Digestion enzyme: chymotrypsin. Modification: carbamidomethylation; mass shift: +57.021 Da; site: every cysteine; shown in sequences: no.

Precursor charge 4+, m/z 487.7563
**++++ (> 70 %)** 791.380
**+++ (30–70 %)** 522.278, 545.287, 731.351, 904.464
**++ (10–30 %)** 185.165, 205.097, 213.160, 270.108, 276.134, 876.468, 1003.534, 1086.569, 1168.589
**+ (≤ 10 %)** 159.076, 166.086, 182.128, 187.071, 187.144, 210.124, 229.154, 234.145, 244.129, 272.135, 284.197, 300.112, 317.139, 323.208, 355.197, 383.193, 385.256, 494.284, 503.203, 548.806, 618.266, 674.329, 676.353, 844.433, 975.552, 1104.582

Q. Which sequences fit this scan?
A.
* RDIHPGDLVTIGECRPL 0.99

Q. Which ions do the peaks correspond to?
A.
  229.154 y2
  385.256 y3
  545.287 y4
  674.329 y5
  731.351 y6
  844.433 y7
  272.135 b2
  522.278 b4
  676.353 b6
  791.380 b7
  904.464 b8
  1003.534 b9
  1104.582 b10
  1086.569 b10-H2O
  494.284 a4
  876.468 a8
  159.076 internal GE-CO
  185.165 internal LV-CO
  187.071 internal GE
  213.160 internal LV
  270.108 internal PGD
  317.139 internal CR
  383.193 internal PGDL
  503.203 internal GECR

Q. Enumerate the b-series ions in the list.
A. b2, b4, b6, b7, b8, b9 and b10.

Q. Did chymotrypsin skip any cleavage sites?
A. No cut occurred after L8, so the count is 1.

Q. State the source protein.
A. Small ribosomal subunit protein uS17 (rps-11, Q20206), residues 115 to 131.